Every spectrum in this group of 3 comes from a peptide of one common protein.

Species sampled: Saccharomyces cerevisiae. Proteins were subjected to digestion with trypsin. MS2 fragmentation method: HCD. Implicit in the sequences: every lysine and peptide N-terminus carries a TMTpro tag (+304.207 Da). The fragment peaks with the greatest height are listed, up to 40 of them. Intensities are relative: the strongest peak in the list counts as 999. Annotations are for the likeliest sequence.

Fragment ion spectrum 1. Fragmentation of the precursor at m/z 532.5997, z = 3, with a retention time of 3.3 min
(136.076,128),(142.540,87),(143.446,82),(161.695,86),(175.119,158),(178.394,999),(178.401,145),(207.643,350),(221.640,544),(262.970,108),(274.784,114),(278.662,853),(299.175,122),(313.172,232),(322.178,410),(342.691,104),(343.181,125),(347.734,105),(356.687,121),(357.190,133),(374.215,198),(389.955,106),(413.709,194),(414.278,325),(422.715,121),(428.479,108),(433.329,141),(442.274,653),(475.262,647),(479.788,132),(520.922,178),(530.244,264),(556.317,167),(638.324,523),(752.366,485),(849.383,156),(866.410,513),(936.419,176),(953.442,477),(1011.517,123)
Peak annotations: 175.119 y1+; 374.215 y3+; 475.262 y4+; 638.324 y5+; 752.366 y6+; 866.410 y7+; 953.442 y8+; 442.274 b1+; 221.640 b1++; 556.317 b2+; 278.662 b2++; 322.178 b3++; 422.715 b5++; 357.190 y3-NH3+; 849.383 y7-NH3+; 936.419 y8-NH3+; 313.172 b3-H2O++; 356.687 b4-H2O++; 413.709 b5-H2O++; 414.278 a1+; 136.076 imm(Y)
Top candidate: HNSSNNYTQAR [99%]

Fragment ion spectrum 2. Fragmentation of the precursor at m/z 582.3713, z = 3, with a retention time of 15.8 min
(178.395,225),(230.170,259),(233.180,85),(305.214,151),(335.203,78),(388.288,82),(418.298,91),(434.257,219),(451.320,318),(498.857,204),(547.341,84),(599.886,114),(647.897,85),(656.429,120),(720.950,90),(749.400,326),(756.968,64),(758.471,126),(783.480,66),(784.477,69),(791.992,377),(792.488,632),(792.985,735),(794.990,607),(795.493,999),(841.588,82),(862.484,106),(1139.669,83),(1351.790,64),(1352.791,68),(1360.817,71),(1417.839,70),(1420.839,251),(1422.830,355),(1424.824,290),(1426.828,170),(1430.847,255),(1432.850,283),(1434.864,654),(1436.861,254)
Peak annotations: 451.320 y1+; 498.857 y3++; 599.886 y5++; 656.429 y6++; 434.257 b1+; 547.341 b2+; 749.400 b4+; 862.484 b5+; 647.897 b6++; 305.214 cleaved tag
Top candidate: EISDIKK [99%]

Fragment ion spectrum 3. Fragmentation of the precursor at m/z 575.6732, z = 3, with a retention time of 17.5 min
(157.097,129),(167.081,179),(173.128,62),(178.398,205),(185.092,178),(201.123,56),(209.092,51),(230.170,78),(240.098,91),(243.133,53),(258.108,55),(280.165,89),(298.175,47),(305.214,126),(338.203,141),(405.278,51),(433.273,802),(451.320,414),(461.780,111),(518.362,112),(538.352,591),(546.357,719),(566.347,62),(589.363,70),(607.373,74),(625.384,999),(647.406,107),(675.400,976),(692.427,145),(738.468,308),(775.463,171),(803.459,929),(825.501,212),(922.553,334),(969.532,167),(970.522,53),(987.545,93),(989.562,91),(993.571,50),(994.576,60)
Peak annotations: 451.320 y1+; 538.352 y2+; 625.384 y3+; 738.468 y4+; 825.501 y5+; 922.553 y6+; 461.780 y6++; 433.273 b1+; 546.357 b2+; 675.400 b3+; 803.459 b4+; 987.545 b6+; 607.373 y3-H2O+; 969.532 b6-H2O+; 970.522 b6-NH3+; 405.278 a1+; 518.362 a2+; 647.406 a3+; 775.463 a4+; 157.097 int. PS-CO; 167.081 int. PS-H2O; 173.128 int. SL-CO; 185.092 int. PS; 201.123 int. SL; 240.098 int. EQ-H2O; 243.133 int. IE; 258.108 int. EQ; 280.165 int. PSL-H2O; 298.175 int. PSL; 305.214 cleaved tag
Top candidate: QIEQPSLSSK [99%]

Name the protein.
RNA polymerase II degradation factor 1 (DEF1, P35732).

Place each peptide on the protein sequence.
HNSSNNYTQAR (116-126), QIEQPSLSSK (219-228), EISDIKK (271-277).

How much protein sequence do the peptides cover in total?
Together they cover 28 out of 738 residues (4%).